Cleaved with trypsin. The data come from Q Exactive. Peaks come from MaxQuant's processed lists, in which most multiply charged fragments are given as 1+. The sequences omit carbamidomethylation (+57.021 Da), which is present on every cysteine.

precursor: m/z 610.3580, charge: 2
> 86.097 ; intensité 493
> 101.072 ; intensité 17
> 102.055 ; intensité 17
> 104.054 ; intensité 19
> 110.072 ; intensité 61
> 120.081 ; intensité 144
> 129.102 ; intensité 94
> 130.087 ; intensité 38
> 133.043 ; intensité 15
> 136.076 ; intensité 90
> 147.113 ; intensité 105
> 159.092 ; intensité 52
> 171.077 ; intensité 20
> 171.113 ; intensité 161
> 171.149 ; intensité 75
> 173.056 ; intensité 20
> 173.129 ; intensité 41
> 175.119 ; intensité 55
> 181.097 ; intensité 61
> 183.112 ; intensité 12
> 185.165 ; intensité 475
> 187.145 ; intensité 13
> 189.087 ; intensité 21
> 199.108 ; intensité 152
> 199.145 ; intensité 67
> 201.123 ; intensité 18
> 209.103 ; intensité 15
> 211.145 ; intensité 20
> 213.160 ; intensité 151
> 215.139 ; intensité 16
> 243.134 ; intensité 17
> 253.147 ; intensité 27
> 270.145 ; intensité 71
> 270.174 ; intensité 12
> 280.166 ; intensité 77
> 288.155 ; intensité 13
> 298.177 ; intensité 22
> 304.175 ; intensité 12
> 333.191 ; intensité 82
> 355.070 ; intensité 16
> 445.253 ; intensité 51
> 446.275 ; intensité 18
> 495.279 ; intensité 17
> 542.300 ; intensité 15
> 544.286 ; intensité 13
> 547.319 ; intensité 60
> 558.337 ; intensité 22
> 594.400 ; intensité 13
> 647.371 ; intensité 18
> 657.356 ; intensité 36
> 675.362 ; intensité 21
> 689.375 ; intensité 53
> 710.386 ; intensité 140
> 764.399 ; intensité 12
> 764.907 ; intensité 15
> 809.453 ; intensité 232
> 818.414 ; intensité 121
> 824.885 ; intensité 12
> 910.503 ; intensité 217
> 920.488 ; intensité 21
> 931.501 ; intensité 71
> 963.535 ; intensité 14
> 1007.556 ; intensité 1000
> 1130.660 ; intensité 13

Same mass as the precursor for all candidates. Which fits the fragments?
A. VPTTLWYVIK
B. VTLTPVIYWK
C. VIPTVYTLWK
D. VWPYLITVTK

Best fit: C

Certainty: firm
Fragment annotation: 86.097 = imm. L/I, 129.102 = y1-H2O, 130.087 = y1-NH3, 136.076 = imm. Y, 147.113 = y1, 159.092 = imm. W, 171.113 = int PT-CO, 173.129 = int TV-CO, 181.097 = int PT-H2O, 183.112 = int TV-H2O, 185.165 = a2, 187.145 = int TL-CO, 199.108 = int PT, 201.123 = int TV, 211.145 = int IP, 213.160 = b2, 215.139 = int TL, 280.166 = int PTV-H2O, 298.177 = int PTV, 333.191 = y2, 446.275 = y3, 495.279 = y8-H2O++, 547.319 = y4, 710.386 = y5, 809.453 = y6, 910.503 = y7, 1007.556 = y8